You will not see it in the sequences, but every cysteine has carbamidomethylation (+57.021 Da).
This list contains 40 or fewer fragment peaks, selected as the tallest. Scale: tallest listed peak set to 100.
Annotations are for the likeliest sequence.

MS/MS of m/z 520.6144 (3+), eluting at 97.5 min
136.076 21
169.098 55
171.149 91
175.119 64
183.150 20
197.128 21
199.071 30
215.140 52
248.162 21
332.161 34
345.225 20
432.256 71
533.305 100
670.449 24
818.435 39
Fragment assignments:
175.12: y1
345.23: y3
432.26: y4
533.31: y5
818.44: y8
215.14: a2
Interpretation: ELASEIVDGLTSAVR
Reliability: 0.90
Close rivals: none close
Precursor error: +0.7 ppm; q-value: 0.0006; Measured neutral mass: 1558.821 Da; Stretches of unproven order: E1-V7, D8-L10, A13-V14

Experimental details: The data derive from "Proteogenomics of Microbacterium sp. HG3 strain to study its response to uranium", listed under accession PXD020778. Sampled organism(s): Microbacterium sp. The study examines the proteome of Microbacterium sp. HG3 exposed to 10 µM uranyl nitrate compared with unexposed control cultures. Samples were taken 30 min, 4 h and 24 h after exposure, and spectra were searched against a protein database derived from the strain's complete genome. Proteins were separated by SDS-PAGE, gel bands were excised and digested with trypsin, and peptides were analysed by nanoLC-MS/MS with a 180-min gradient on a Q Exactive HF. Sample conditions: strain: HG3. Digestion protease: trypsin. Which instrument? Q Exactive HF.